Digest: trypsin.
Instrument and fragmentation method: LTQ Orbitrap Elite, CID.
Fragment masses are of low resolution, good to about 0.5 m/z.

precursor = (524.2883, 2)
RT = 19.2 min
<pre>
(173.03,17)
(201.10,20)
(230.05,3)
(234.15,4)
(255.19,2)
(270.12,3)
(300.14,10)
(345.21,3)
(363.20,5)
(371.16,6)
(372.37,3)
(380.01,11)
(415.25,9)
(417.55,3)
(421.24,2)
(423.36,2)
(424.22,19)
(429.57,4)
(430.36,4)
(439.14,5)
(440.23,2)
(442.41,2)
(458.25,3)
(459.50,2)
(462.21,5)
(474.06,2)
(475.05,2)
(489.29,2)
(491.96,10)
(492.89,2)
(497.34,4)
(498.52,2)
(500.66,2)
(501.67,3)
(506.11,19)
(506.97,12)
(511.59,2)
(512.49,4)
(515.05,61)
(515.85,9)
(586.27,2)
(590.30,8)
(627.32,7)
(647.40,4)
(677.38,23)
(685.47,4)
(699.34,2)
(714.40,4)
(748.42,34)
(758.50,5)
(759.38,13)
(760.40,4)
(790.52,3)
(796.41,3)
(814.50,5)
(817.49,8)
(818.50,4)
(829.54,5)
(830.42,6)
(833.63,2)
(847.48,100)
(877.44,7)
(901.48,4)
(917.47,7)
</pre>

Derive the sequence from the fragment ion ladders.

The precursor appears at m/z 524.2883 with charge 2+; its neutral mass is 1046.562 Da.

The y-ion series, read from the C-terminus, with a start of 19.018 (water plus a proton):
y2 234.15: +215.13 = a gap, perhaps K/Q + S, or N + T
y3 363.20: +129.05 = E
y4 462.21: +99.01 = V
y5 590.30: +128.09 = K/Q
y6 677.38: +87.08 = S
y7 748.42: +71.04 = A
y8 847.48: +99.06 = V
The whole peptide (MH+) lies 200.09 above the last y ion, matching a gap, perhaps A + E, or C + P, or L/I + S, or T + V

The b ladder begins at 1.007 (a proton) and is read from the N-terminus:
b2 201.10: +200.09 = a gap, perhaps A + E, or C + P, or L/I + S, or T + V
b3 300.14: +99.04 = V
b4 371.16: +71.02 = A
b5 458.25: +87.09 = S
b6 586.27: +128.02 = K/Q
b7 685.47: +99.20 = V
b8 814.50: +129.03 = E
b9 901.48: +86.98 = S
From the final b ion to the whole peptide (MH+ minus water): 128.08 = K/Q

Together the steps give {200.09}VAS(K/Q)VES(K/Q), with each open stretch written as its mass.

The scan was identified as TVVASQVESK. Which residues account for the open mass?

200.09 Da is TV, whose residues add up to 200.116.
The peptide's calculated mass is 1046.561 Da.

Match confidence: 0.99
Annotated peaks: 173.03 is a2, 201.10 is b2, 234.15 is y2, 300.14 is b3, 345.21 is y3-H2O, 363.20 is y3, 371.16 is b4, 415.25 is y8-H2O^2+, 424.22 is y8^2+, 458.25 is b5, 462.21 is y4, 515.05 is p-H2O^2+, 586.27 is b6, 590.30 is y5, 677.38 is y6, 685.47 is b7, 748.42 is y7, 796.41 is b8-H2O, 814.50 is b8, 829.54 is y8-H2O, 830.42 is y8-NH3, 847.48 is y8, 901.48 is b9